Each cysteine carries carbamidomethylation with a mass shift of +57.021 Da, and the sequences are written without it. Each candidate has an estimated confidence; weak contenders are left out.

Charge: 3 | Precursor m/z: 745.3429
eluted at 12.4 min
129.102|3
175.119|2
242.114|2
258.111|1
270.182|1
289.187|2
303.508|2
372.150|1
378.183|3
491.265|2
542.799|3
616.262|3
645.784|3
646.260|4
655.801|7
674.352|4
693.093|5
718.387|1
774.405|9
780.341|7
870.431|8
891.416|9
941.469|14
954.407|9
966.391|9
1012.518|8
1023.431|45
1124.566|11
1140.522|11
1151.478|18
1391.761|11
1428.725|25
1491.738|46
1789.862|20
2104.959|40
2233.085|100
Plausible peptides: {"VKQEEAAGGAAAGAGGECELCAK": "90%"}
Chemical formula: C89H148N28O35S2 | Monoisotopic mass: 2233.0103 Da | Precursor error: -1.5 ppm | Share of listed intensity explained: 26% | Cleavages seen: 9 of 22 | Protein: C3H1-type domain-containing protein (CHLRE_11g476200v5, A0A2K3D8C6) | Species: Chlamydomonas reinhardtii | Order not fixed by the main ion series: V1-G9, G13-A14, G16-E17, C18-E19, C21-K23
Peak assignments:
1023.431,y9
1151.478,y11
941.469,b10
966.391,y8
1012.518,b11
870.431,b9
780.341,y6
129.102,y1-H2O
378.183,y3
491.265,y4

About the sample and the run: In terms of species, the sample is from Chlamydomonas reinhardtii. Recorded for this sample: material: cells, membrane-enriched pellet; treatment: control (UV-B blocked); time: 16 h; medium: High Salt Medium. The protease used was trypsin. For these measurements the instrument was Q Exactive HF.